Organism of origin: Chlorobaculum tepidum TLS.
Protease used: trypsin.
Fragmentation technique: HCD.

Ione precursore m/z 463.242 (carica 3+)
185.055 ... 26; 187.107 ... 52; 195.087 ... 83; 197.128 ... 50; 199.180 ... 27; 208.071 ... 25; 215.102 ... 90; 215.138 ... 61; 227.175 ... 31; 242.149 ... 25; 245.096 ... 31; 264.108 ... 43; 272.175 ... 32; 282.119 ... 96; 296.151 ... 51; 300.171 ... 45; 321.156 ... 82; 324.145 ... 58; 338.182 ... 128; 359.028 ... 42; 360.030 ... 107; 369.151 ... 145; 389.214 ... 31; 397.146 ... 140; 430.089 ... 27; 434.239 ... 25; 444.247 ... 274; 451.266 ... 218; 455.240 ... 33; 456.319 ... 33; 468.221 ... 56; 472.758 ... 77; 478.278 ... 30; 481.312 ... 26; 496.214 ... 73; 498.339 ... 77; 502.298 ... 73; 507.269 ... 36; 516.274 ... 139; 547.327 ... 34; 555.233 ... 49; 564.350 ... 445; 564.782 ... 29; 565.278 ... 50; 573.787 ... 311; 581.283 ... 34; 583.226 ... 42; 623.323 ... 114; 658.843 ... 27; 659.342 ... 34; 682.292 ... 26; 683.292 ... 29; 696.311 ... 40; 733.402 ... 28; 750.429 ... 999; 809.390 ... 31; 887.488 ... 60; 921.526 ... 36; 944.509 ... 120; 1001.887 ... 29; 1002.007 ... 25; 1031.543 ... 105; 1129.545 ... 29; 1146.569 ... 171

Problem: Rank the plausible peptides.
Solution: AAVDSGHWLLYR [very high]

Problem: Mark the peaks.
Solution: 187.107: int(VD-CO) | 195.087: int(GH) | 199.180: int(LL-CO) | 215.102: int(VD) | 227.175: int(LL) | 242.149: b3 | 264.108: int(SGH-H2O) | 272.175: int(WL-CO) | 282.119: int(SGH) | 296.151: int(HW-CO) | 300.171: int(WL) | 321.156: y2-NH3 | 324.145: int(HW) | 338.182: y2 | 397.146: int(DSGH) | 434.239: y3-NH3 | 444.247: y6++ | 451.266: y3 | 472.758: y7++ | 507.269: y8-H2O++ | 516.274: y8++ | 547.327: y4-NH3 | 564.350: y4 | 564.782: y9-H2O++ | 565.278: y9-NH3++ | 573.787: y9++ | 623.323: y10++ | 658.843: y11++ | 659.342: y11++ 13C | 733.402: y5-NH3 | 750.429: y5 | 887.488: y6 | 944.509: y7 | 1031.543: y8 | 1129.545: y9-NH3 | 1146.569: y9